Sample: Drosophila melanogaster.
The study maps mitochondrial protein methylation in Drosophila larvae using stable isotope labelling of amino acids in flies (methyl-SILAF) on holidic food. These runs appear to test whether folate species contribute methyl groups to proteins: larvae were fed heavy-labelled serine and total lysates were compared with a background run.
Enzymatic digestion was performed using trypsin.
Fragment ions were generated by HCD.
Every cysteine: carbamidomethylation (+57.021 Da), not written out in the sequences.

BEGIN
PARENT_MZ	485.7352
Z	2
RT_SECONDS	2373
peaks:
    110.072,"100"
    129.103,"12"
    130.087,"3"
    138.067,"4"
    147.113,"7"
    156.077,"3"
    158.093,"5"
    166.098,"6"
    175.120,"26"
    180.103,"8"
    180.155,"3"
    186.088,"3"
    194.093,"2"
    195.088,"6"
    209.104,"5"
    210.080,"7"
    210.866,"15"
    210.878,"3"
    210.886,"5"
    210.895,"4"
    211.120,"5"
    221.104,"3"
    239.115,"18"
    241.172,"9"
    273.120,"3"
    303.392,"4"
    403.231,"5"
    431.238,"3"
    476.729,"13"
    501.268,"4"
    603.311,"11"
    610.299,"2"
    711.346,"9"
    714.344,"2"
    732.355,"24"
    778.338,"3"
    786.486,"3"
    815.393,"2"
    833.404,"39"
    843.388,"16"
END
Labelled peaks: imm(H) 110.072 | y7 833.404 | y1 175.120 | y6 732.355 | b2 239.115 | prec-H2O++ 476.729 | y5 603.311 | a2 211.120 | y1-NH3 158.093 | y3 403.231 | y2-NH3 273.120 | b2-H2O 221.104 | b7-H2O 778.338 | y6-H2O 714.344 | y7-H2O 815.393
Top hit: HTEAEIDR, 99%
Molecular formula: C39H63N13O16
Monoisotopic mass: 969.4516 Da
Explained intensity: 64%
Cleavages seen: 5 of 7
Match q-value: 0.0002
Protein match: 2-amino-3-ketobutyrate coenzyme A ligase, mitochondrial (Gcat, Q9VTN9)
Taxon: Drosophila melanogaster
Observed mass: 969.456 Da
Peptide ends: one end was not made by the enzyme
Order taken from the database: A4-E5, I6-D7